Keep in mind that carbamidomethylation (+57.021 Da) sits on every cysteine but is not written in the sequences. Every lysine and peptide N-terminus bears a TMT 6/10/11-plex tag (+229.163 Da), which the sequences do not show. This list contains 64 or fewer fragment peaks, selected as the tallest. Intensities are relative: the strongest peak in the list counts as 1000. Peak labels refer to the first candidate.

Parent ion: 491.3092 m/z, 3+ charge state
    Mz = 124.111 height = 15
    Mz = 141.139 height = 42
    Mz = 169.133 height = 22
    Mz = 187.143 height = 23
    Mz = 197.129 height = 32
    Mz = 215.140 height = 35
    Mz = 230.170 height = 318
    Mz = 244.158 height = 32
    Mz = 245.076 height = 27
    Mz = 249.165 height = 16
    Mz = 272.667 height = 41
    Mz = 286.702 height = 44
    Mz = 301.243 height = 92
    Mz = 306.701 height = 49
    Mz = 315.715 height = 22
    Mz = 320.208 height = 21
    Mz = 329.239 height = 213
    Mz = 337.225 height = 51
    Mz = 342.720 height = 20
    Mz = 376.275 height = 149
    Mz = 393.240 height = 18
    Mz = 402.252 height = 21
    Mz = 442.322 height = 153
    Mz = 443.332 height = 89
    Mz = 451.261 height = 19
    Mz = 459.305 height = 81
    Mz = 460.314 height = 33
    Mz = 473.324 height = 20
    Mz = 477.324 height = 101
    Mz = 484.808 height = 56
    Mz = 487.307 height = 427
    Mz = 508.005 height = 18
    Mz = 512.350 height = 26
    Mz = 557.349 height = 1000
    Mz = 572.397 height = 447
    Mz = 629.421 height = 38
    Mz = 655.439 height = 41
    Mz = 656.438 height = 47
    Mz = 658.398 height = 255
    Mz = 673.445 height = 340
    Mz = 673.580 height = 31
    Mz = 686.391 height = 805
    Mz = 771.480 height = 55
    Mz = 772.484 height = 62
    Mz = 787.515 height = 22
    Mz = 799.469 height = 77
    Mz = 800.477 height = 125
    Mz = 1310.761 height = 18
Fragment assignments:
- y_1, 376.28
- y_3, 572.40
- y_3^2+, 286.70
- y_4, 673.45
- y_4^2+, 337.23
- b_1, 329.24
- b_2, 442.32
- b_3, 557.35
- b_4, 686.39
- b_5, 799.47
- y_4-H2O, 655.44
- a_1, 301.24
- a_4, 658.40
- a_5, 771.48
- internal-LT(-18.01)-CO, 169.13
- internal-LT-CO, 187.14
- internal-LT(-18.01), 197.13
- internal-LT, 215.14
- internal-DE, 245.08
- cleaved tag, 230.17
Call: VLDELTLT(-18.01)K
Estimated confidence: moderate, 75%
Also possible: -

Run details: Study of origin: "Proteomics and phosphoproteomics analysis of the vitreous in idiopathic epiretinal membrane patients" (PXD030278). Origin (species): Homo sapiens. Conditions of this sample: material: vitreous humor. Digestion was done with trypsin. Acquisition details: instrument Orbitrap Exploris 480, fragmentation HCD.